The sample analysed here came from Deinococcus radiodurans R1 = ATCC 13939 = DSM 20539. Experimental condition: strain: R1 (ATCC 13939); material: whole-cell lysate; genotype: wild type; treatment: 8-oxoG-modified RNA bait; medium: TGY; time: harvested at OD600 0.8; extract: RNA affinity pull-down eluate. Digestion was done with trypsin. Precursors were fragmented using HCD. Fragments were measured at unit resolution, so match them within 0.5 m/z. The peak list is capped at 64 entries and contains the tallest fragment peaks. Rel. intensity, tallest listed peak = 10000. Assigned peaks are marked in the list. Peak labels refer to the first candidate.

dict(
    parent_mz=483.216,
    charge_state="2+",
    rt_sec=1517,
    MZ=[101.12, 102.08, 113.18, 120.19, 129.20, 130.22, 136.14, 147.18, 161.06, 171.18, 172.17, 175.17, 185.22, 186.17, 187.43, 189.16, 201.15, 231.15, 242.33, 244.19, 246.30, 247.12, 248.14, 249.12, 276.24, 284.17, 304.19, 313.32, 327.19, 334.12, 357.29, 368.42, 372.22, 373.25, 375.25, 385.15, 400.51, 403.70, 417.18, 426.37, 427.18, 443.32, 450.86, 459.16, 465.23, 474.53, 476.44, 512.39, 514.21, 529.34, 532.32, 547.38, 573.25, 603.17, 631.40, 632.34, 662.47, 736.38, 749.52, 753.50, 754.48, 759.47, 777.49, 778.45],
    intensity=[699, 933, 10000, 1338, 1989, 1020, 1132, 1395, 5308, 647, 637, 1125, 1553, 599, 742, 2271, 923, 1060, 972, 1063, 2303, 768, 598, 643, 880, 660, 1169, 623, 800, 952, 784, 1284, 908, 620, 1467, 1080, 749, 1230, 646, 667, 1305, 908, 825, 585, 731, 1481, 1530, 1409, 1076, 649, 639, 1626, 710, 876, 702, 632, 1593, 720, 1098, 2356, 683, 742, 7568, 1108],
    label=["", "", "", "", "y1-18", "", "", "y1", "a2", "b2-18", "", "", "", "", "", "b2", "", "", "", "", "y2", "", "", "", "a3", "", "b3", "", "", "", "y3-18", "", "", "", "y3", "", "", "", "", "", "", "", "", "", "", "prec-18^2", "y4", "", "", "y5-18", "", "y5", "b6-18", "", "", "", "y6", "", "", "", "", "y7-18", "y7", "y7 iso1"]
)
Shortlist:
  GMDDATEVK, 99%
Molecular formula: C38H64N10O17S; Calculated mass: 964.4172 Da; Explained intensity: 41%; Cleavages seen: 7 of 8; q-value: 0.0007; From protein: Isocitrate dehydrogenase [NADP] (DR_1540, Q9RU54); Position in protein: 407-415